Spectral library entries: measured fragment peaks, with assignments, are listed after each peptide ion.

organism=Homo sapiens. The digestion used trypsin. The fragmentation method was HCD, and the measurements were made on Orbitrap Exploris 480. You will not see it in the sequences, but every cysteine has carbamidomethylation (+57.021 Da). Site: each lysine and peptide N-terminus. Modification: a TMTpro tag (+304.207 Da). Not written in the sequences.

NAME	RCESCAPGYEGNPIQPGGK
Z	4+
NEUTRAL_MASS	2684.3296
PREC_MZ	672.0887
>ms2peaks
> 843.37 1000 (b12²⁺);
> 662.41 640 (y4);
> 786.35 347 (b11²⁺);
> 693.32 300 (b9²⁺);
> 611.78 254 (b8²⁺);
> 565.36 231 (y3);
> 757.84 199 (b10²⁺);
> 183.15 183 (int(PI-CO));
> 331.71 146 (y4²⁺);
> 136.08 136 (imm Y);
> 829.37 133;
> 534.75 132 (b6²⁺);
> 508.34 130 (y2);
> 1068.49 115 (b6);
> 773.45 109 (y5-NH3);
> 679.32 107;
> 451.32 104 (y1);
> 386.74 92;
> 820.86 84;
> 834.86 81 (b12-NH3²⁺);
> 842.87 78;
> 339.20 77 (int(PIQ));
> 639.90 68;
> 211.14 67 (int(PI));
> 323.22 65;
> 155.08 65 (int(PG));
> 618.25 60 (int(PGYEGN));
> 772.46 55;
> 230.17 53;
> 891.90 51 (b13²⁺);
> 661.41 50;
> 305.21 48 (cleaved tag);
> 175.12 46;
> 645.39 46 (y4-NH3);
> 388.29 43;
> 617.62 43;
> 743.84 42;
> 1040.49 41 (a6);
> 499.23 40 (b5²⁺);
> 520.75 40;
> 790.47 37 (y5);
> 475.32 36;
> 110.07 36;
> 594.93 35;
> 611.29 34;
> 785.85 33;
> 1529.61 31;
> 621.39 30;
> 172.07 30 (int(GN));
> 583.27 29 (b7²⁺);
> 209.09 29;
> 171.08 28;
> 794.86 26;
> 834.36 26 (b12-H2O²⁺);
> 233.18 25;
> 283.18 24 (y3²⁺);
> 447.19 24 (int(PGYE));
> 283.10 23;
> 692.82 23;
> 973.43 23;
> 1685.73 22 (b12);
> 601.22 22;
> 1531.61 21;
> 183.14 21
END
Match confidence: firm

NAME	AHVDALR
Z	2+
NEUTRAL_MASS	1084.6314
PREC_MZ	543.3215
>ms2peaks
> 359.24 1000 (y3);
> 175.12 501 (y1);
> 925.50 468;
> 929.51 303;
> 931.52 298;
> 928.51 268;
> 474.27 263 (y4);
> 110.07 249 (imm H);
> 728.41 184;
> 513.31 181 (b2);
> 376.25 159 (b1);
> 727.40 131 (b4);
> 924.50 96;
> 230.17 90;
> 908.48 85;
> 158.09 73 (y1-NH3);
> 305.21 65 (cleaved tag);
> 258.16 64;
> 612.38 61 (b3);
> 323.22 60;
> 364.71 58;
> 348.26 58 (a1);
> 364.21 52 (b4²⁺);
> 799.44 51;
> 271.18 49 (y2-NH3);
> 400.23 46;
> 115.09 45;
> 711.40 45;
> 457.24 44 (y4-NH3);
> 911.49 43;
> 485.31 42 (a2);
> 428.26 41;
> 288.20 40 (y2);
> 233.18 40;
> 157.13 40 (int(AL-CO));
> 399.72 39 (b5²⁺);
> 914.49 39;
> 257.16 38;
> 112.09 38 (imm R-NH3);
> 857.48 36;
> 185.13 31 (int(AL));
> 116.07 30;
> 569.84 30;
> 574.34 29;
> 324.20 29;
> 237.13 29 (int(HV));
> 854.46 28;
> 342.21 28 (y3-NH3);
> 584.38 28 (a3);
> 798.44 27 (b5);
> 907.49 27;
> 508.34 27;
> 710.39 27 (y6);
> 113.07 27;
> 457.26 26;
> 209.10 25;
> 957.51 25;
> 751.39 24;
> 456.25 24 (y4-H2O);
> 181.06 23;
> 347.22 23;
> 170.09 22;
> 451.32 22;
> 456.77 21
END
Match confidence: firm